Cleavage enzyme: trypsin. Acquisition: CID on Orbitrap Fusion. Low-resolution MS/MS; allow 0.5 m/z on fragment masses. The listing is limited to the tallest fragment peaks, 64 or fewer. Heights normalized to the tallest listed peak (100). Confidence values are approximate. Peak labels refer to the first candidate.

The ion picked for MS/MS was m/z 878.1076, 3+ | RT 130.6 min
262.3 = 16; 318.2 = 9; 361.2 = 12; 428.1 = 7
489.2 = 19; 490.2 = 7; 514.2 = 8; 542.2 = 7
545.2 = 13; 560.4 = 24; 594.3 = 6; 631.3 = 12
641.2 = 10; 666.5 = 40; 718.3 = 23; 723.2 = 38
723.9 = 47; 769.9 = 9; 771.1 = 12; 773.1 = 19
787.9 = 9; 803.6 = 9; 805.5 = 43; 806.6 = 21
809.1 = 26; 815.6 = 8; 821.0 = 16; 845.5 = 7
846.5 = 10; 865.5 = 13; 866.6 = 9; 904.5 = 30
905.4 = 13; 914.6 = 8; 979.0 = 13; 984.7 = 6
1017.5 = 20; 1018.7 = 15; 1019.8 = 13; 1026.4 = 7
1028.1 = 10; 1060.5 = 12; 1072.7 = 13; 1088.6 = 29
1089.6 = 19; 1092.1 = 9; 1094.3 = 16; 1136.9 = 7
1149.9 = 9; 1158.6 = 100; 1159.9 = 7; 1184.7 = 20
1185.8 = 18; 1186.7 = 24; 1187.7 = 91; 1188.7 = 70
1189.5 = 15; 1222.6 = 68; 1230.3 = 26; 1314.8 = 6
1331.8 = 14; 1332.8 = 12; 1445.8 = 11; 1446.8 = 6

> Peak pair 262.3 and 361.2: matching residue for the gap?
The distance between the peaks is 98.9, which fits the residue mass of valine (V), 99.1.

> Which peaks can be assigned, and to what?
262.3 [y2 +SR], 361.2 [y3 +V], 489.2 [y4 +Q], 560.4 [y5 +A], 631.3 [y6 +A], 718.3 [y7 +S], 805.5 [y8 +S], 1331.8 [y13], 666.5 [y13 2+], 1445.8 [y14 +N], 723.2 [y14 2+], 773.1 [y15 2+ +V], 979.0 [y19 2+], 1158.6 [y22 2+ +PVY], 1222.6 [y23 2+ +Q], 318.2 [b2 +(+42.01)-M(+15.99)Q], 514.2 [b4 +PV], 1017.5 [b8], 1088.6 [b9 +A], 1187.7 [b10 +V], 594.3 [b10 2+], 1072.7 [b20 2+], 1136.9 [b21 2+ +Q], 542.2 [y5-H2O], 1314.8 [y13-NH3], 1028.1 [b19-H2O 2+], 904.5 [y9 or b7], 914.6 [y18 2+ or b16 2+], 1060.5 [y20 2+ or a9], 490.2 [y4 iso1], 806.6 [y8 iso1], 1089.6 [b9 iso1], 1188.7 [b10 iso1], 1332.8 [y13 iso1], 1446.8 [y14 iso1]

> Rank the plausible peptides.
(+42.01)-M(+15.99)QPVYQVIAVNPSQDVSSAAQVSR (prob. 99%)

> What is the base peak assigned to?
It is y22 2+ at m/z 1158.6: the last 22 residues (PVYQVIAVNPSQDVSSAAQVSR), charge 2+.

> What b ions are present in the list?
b2, b4, b8, b9, b10, b20 and b21.